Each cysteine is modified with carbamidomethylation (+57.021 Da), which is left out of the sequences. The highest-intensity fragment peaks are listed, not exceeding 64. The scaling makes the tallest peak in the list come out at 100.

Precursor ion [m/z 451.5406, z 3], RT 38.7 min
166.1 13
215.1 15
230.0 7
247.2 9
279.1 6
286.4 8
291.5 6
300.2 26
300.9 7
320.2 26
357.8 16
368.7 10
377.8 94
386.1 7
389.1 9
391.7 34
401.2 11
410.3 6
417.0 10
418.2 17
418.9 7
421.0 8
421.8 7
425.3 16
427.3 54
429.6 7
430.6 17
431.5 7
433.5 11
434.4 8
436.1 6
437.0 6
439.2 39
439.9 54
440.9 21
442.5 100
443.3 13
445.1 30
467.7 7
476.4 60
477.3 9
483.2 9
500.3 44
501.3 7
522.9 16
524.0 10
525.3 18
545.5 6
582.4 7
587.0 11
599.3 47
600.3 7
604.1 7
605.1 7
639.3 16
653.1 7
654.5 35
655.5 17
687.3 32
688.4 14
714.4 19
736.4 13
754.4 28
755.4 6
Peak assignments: 300.2: b(6)++, 320.2: y(5)++, 357.8: b(7)++, 377.8: y(6)++, 401.2: b(4)+, 427.3: y(7)++, 439.2: b(8)++, 467.7: y(8)-H2O++, 476.4: y(4)+, 477.3: y(4)+ 13C, 483.2: b(5)-NH3+, 500.3: b(5)+, 501.3: b(5)+ 13C, 525.3: b(10)++, 599.3: b(6)+, 600.3: b(6)+ 13C, 639.3: y(5)+, 714.4: b(7)+, 754.4: y(6)+, 755.4: y(6)+ 13C
Suggested sequence: GSQQVVDYN[Deamidated]GER (prob. 0.98)
Formula: C55H85N17O23
Intensity explained: 45%
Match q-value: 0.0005
Order not fixed by the main ion series: G1-Q4, N9-G10, E11-R12

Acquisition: The sample analysed here came from Magallana gigas. Sample conditions: material: gill mitochondria; extract: phosphoprotein-enriched mitochondrial proteins. Protease for the digest: trypsin. These are CID spectra. Fragment masses are of low resolution, good to about 0.5 m/z.